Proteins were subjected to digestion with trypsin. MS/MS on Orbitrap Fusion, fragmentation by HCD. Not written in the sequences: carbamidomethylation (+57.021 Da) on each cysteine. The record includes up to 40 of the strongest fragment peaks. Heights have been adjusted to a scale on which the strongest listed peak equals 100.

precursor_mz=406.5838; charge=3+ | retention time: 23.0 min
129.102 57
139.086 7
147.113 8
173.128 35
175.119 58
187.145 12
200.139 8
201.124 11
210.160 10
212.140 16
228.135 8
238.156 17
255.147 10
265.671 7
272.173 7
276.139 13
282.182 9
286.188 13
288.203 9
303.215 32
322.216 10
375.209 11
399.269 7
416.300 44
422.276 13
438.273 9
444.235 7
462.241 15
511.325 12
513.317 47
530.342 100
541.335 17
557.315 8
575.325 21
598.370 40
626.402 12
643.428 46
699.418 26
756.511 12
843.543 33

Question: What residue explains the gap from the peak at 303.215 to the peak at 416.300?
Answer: The step is 113.085; leucine or isoleucine (L/I) has residue mass 113.084 and matches it.

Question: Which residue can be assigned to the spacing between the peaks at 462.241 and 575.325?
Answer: The gap comes to 113.084. The residue that fits is leucine or isoleucine (L/I), residue mass 113.084.

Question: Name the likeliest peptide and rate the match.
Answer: M[+15.9949]KVSLLNLKR
Probability: 99%

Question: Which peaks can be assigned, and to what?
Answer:
internal-SL-CO 173.128
y1+ 175.119
y3-NH3++ 200.139
internal-SL 201.124
b2-CH4SO+ 212.140
internal-LN 228.135
b2+ 276.139
y2-NH3+ 286.188
y2+ 303.215
y5++ 322.216
b3+ 375.209
y3-NH3+ 399.269
y3+ 416.300
y7++ 422.276
b4+ 462.241
b5-CH4SO+ 511.325
y4-NH3+ 513.317
y4+ 530.342
b5-H2O+ 557.315
b5+ 575.325
y5-NH3+ 626.402
y5+ 643.428
y6+ 756.511
y7+ 843.543

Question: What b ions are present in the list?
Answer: b2, b3, b4 and b5.

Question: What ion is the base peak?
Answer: m/z 530.342 is due to y4+, that is, the last 4 residues (NLKR), charge 1+.